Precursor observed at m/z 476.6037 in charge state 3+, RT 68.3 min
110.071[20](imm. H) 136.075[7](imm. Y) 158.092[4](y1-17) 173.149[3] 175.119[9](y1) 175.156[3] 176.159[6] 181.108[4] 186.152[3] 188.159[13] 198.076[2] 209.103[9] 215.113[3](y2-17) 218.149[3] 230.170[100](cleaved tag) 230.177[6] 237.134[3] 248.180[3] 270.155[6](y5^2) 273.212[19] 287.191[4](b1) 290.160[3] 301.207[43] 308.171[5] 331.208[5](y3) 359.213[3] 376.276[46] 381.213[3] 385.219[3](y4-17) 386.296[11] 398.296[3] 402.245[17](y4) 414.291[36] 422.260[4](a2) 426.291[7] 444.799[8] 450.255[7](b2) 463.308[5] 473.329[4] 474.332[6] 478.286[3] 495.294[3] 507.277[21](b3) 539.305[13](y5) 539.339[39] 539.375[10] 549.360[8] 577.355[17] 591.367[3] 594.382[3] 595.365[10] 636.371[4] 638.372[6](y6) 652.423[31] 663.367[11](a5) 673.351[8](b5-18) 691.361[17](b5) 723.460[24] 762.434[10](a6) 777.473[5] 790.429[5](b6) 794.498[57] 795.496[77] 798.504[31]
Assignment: (+229.16)-GYGPSVVHAVGR, very high
Calculated monoisotopic mass: 1426.7884 Da; Explained intensity: 32%

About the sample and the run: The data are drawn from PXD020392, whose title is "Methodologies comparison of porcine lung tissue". Sampled organism(s): Sus scrofa domesticus. Proteins were digested with trypsin. Fragmentation by HCD; spectra measured on Orbitrap Fusion Lumos.